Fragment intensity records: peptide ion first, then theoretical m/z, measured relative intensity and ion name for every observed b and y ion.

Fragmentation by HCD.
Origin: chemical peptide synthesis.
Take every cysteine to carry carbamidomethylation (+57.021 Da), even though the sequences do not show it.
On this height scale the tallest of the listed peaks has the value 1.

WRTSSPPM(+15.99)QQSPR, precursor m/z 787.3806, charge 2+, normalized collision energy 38
175.119|0.432 [y1] 272.172|0.733 [y2] 343.188|0.876 [b2] 358.180|0.294 [b6(2+)] 359.204|0.274 [y3] 406.706|0.103 [b7(2+)]
444.235|0.143 [b3] 478.735|0.146 [y8(2+)] 487.262|0.318 [y4] 531.267|0.254 [b4] 615.321|0.137 [y5] 618.299|1.000 [b5]
715.352|0.111 [b6] 956.462|0.237 [y8] 1231.574|0.233 [y11]

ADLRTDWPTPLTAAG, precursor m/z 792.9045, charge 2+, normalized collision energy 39
147.076|0.167 [y2] 187.071|0.031 [b2] 218.114|0.035 [y3] 300.155|0.014 [b3] 319.161|0.053 [y4] 429.709|0.041 [b7(2+)]
456.257|0.062 [b4] 478.235|0.051 [b8(2+)] 528.759|0.041 [b9(2+)] 529.298|0.082 [y6] 557.304|0.024 [b5] 577.285|0.043 [b10(2+)]
630.346|0.020 [y7] 672.331|1.000 [b6] 858.410|0.573 [b7] 955.463|0.042 [b8] 1028.505|0.278 [y10] 1056.511|0.525 [b9]
1266.648|0.043 [b11] 1367.695|0.022 [b12]

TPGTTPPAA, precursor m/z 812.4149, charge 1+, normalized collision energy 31
161.092|0.007 [y2] 199.108|0.034 [b2] 256.129|0.025 [b3] 258.145|0.133 [y3] 355.198|1.000 [y4] 357.177|0.031 [b4]
456.245|0.042 [y5] 458.225|0.044 [b5] 555.277|0.008 [b6] 652.330|0.002 [b7] 711.367|0.018 [y8] 723.367|0.011 [b8]

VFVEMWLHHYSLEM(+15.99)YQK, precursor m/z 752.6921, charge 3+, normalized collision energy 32
147.113|0.140 [y1] 159.090|0.173 [Imm-W] 247.144|1.000 [b2] 275.171|0.092 [y2] 346.213|0.099 [b3] 438.235|0.157 [y3]
475.255|0.056 [b4] 585.270|0.095 [y4] 607.779|0.094 [y9(2+)] 676.309|0.124 [y10(2+)] 714.313|0.095 [y5] 715.340|0.058 [b11(2+)]
732.851|0.026 [y11(2+)] 825.890|0.078 [y12(2+)] 827.397|0.180 [y6] 891.411|0.072 [y13(2+)] 905.459|0.050 [b7] 914.429|0.136 [y7]
955.932|0.100 [y14(2+)] 1005.466|0.118 [y15(2+)] 1077.492|0.115 [y8] 1214.551|0.130 [y9] 1351.610|0.077 [y10]

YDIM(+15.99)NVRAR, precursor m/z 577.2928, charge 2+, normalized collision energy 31
175.119|0.166 [y1] 246.156|0.060 [y2] 279.098|0.208 [b2] 308.188|0.033 [y5(2+)] 381.706|0.033 [y6(2+)] 392.182|0.053 [b3]
402.257|0.023 [y3] 438.248|1.000 [y7(2+)] 495.761|0.036 [y8(2+)] 501.326|0.012 [y4] 539.217|0.012 [b4] 615.369|0.047 [y5]
653.260|0.006 [b5] 762.404|0.018 [y6] 908.429|0.030 [b7] 979.467|0.029 [b8]

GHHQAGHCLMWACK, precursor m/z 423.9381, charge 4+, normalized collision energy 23
147.113|0.064 [y1] 166.577|0.018 [b3(2+)] 189.594|0.012 [y3(2+)] 195.088|0.078 [b2] 230.606|0.022 [b4(2+)] 242.446|0.011 [b7(3+)]
266.125|0.031 [b5(2+)] 282.634|0.088 [y4(2+)] 295.789|0.300 [b8(3+)] 307.143|0.246 [y2] 332.147|0.060 [b3] 333.484|0.396 [b9(3+)]
348.154|0.041 [y5(2+)] 363.165|0.180 [b7(2+)] 377.164|0.052 [b10(3+)] 378.181|0.538 [y3] 404.696|0.018 [y6(2+)] 439.191|0.064 [b11(3+)]
443.180|0.791 [b8(2+)] 454.535|0.020 [y11(3+)] 460.205|0.017 [b4] 484.711|0.057 [y7(2+)] 499.722|1.000 [b9(2+)] 500.222|0.578 [y12(3+)]
531.242|0.014 [b5] 545.908|0.009 [y13(3+)] 564.260|0.956 [y4] 565.243|0.550 [b10(2+)] 581.751|0.036 [y9(2+)] 588.264|0.019 [b6]
617.270|0.054 [y10(2+)] 658.282|0.040 [b11(2+)] 681.299|0.009 [y11(2+)] 693.801|0.032 [b12(2+)] 695.300|0.347 [y5] 725.323|0.016 [b7]
808.384|0.025 [y6] 968.415|0.010 [y7]

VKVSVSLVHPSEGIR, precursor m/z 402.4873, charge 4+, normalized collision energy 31
175.119|0.069 [y1] 207.639|0.005 [b4(2+)] 228.171|0.045 [b2] 257.173|0.005 [b5(2+)] 288.203|0.016 [y2] 327.239|0.018 [b3]
329.680|0.089 [y6(2+)] 345.224|0.082 [y3] 398.209|0.287 [y7(2+)] 414.271|0.082 [b4] 447.743|0.088 [y8(2+)] 474.267|0.032 [y4]
503.291|0.012 [y14(3+)] 504.285|0.071 [y9(2+)] 513.340|0.019 [b5] 547.801|0.186 [y10(2+)] 561.299|0.094 [y5] 567.338|0.003 [b11(2+)]
597.336|0.010 [y11(2+)] 600.372|0.015 [b6] 631.859|0.009 [b12(2+)] 640.852|0.022 [y12(2+)] 658.352|1.000 [y6] 660.370|0.069 [b13(2+)]
690.386|0.005 [y13(2+)] 713.456|0.012 [b7] 795.411|0.158 [y7] 894.479|0.038 [y8] 1094.595|0.004 [y10]